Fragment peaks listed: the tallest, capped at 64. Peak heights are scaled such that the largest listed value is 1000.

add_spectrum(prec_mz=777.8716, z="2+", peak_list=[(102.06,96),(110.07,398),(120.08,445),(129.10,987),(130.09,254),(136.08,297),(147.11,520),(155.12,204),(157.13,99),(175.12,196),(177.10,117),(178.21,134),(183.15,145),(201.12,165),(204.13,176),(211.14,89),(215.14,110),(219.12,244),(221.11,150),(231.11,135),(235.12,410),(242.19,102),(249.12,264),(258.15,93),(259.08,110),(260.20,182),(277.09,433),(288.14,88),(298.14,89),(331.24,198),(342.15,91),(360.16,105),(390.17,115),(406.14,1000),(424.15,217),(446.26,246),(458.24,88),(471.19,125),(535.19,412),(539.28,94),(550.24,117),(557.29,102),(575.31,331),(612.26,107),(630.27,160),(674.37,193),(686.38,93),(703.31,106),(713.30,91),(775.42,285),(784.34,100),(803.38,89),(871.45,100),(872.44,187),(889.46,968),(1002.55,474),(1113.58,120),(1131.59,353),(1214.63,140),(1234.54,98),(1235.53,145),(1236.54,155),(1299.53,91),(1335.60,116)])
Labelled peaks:
102.06,a1
120.08,F immonium
129.10,y1-H2O
130.09,y1-NH3
147.11,y1
201.12,int TV
242.19,y2-H2O
249.12,a2
259.08,int M(ox)E-H2O
260.20,y2
277.09,int M(ox)E
331.24,y3
360.16,b3-CH4SO
390.17,int M(ox)EI
406.14,b3-H2O
424.15,b3
446.26,y4
535.19,b4-H2O
557.29,y5-H2O
575.31,y5
674.37,y6
775.42,y7
871.45,y8-H2O
872.44,y8-NH3
889.46,y8
1002.55,y9
1113.58,y10-H2O
1131.59,y10
1214.63,y11-CH4SO
Likeliest peptide: EFM(ox)EINTVEDAIK
How sure: 99%
Mods: oxidation on M3 | Theoretical neutral mass: 1553.7283 Da | Precursor mass error: +0.2 ppm | Matched intensity: 64% | Bond coverage: 10 of 12 | Observed mass: 1553.729 Da | Order not fixed by the main ion series: E1-M3

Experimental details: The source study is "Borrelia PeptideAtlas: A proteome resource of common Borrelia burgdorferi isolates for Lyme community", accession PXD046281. Organism of origin: Borreliella burgdorferi. Conditions of this sample: run type: fraction series; strain: B31-5A4; extract: total proteome, high pH reversed-phase fractionation; fraction: fraction 10.